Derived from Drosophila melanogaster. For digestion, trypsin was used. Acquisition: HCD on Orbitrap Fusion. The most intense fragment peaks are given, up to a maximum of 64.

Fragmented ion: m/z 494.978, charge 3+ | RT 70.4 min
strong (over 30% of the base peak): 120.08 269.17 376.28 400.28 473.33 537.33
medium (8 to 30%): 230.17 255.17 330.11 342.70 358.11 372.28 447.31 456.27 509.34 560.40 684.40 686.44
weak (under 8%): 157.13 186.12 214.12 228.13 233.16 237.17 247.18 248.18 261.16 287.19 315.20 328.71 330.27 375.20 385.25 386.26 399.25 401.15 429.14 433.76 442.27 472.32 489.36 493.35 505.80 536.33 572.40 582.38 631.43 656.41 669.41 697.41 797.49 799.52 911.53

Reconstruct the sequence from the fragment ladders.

Precursor at m/z 494.978 and 3+, hence neutral mass 1481.912 Da.

y ladder, starting at 19.018 for water plus a proton, read from the C-terminus:
y1 376.28: +357.26 = K(+229.16)
y2 473.33: +97.05 = P
y3 572.40: +99.07 = V
y4 686.44: +114.04 = N
y5 799.52: +113.08 = L/I
From the final y ion to the whole peptide (MH+): 683.40 = a gap, not read here

Beginning at a proton (1.007), read the b ions from the N-terminus:
b1 287.19: +286.18 = G with the terminal +229.16
b2 400.28: +113.09 = L/I
b3 537.33: +137.05 = H
b4 684.40: +147.07 = F
b5 797.49: +113.09 = L/I
b6 911.53: +114.04 = N
Interval from the last b ion to the full peptide (MH+ less H2O): 553.38 = a gap, not read here

The matched sequence, (tmt)-GIHFINVPK(tmt), has a theoretical mass of 1481.912 Da. The mass differences alone cannot distinguish L from I.

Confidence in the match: 0.99
Peak assignments: 376.28 -> y1 +K(tmt) | 473.33 -> y2 +P | 237.17 -> y2 2+ | 572.40 -> y3 +V | 686.44 -> y4 +N | 799.52 -> y5 +I | 287.19 -> b1 +(tmt)-G | 400.28 -> b2 +I | 537.33 -> b3 +H | 269.17 -> b3 2+ | 684.40 -> b4 +F | 342.70 -> b4 2+ | 797.49 -> b5 +I | 399.25 -> b5 2+ | 911.53 -> b6 +N | 456.27 -> b6 2+ | 505.80 -> b7 2+ +V | 669.41 -> y4-NH3 | 372.28 -> a2 | 509.34 -> a3 | 656.41 -> a4 | 186.12 -> NV-CO internal | 214.12 -> NV internal | 228.13 -> IN internal | 233.16 -> FI-CO internal | 261.16 -> FI internal | 375.20 -> FIN internal | 120.08 -> immonium F | 230.17 -> cleaved tag